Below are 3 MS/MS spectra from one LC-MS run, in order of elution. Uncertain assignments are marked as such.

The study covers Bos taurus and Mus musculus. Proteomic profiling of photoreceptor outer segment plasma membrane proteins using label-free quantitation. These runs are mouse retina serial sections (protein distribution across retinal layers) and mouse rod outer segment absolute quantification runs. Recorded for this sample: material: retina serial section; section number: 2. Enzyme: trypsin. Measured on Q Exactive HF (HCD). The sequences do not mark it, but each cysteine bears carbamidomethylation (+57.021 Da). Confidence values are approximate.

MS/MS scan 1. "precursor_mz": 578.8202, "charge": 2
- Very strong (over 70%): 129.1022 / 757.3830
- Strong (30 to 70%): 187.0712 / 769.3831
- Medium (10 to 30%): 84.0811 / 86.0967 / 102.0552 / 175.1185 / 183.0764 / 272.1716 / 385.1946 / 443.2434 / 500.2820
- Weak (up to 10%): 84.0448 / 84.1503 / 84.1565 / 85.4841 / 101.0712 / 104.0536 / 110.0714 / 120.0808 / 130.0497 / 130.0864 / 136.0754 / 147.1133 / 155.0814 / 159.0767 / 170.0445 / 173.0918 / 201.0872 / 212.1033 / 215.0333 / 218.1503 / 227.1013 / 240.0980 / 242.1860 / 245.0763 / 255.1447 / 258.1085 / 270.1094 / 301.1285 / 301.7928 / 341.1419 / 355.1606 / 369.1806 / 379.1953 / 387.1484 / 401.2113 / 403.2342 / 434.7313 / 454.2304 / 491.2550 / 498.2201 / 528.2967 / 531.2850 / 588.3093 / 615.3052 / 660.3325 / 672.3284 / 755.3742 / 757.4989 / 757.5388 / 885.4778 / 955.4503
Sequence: unknown
Seems to contain ions of: EAGEPGDVEPR/2 at m/z 578.27, with 175.1185 (y1+) | 201.0872 (b2+) | 258.1085 (b3+) | 272.1716 (y2+) | 387.1484 (b4+) | 401.2113 (y3+) | 500.2820 (y4+) | 615.3052 (y5+) | 672.3284 (y6+) | 769.3831 (y7+) | 955.4503 (y9+)

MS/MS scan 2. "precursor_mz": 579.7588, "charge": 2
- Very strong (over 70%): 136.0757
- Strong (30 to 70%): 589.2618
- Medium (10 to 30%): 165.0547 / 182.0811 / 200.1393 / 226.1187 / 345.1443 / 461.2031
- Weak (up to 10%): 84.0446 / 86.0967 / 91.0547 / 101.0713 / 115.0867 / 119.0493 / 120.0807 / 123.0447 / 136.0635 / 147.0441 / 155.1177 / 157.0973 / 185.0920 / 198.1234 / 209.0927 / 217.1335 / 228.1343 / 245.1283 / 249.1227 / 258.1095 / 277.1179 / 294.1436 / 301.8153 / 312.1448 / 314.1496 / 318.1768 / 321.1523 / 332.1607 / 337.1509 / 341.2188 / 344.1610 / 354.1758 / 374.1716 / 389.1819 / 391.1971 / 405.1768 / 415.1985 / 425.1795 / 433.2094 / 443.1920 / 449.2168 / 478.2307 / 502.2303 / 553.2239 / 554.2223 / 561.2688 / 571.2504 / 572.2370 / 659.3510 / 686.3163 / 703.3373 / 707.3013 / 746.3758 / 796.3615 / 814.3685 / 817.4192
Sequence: no peptide assigned
Seems to contain ions of: NILASPIMNGK/2 at m/z 579.32, with 228.1343 (b2+) | 318.1768 (y3+) | 341.2188 (b3+) | 449.2168 (y4+) | 659.3510 (y6+) | 817.4192 (y8+)

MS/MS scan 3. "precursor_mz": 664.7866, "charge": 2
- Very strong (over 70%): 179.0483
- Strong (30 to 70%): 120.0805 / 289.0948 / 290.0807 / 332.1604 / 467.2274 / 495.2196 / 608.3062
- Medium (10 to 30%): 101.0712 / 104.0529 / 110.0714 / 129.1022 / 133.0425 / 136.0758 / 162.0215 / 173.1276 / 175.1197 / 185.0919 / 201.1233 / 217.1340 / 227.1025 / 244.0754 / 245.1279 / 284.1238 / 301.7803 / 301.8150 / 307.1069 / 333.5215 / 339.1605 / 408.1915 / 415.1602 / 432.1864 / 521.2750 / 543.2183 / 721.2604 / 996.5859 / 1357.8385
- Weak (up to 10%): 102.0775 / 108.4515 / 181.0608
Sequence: no confident match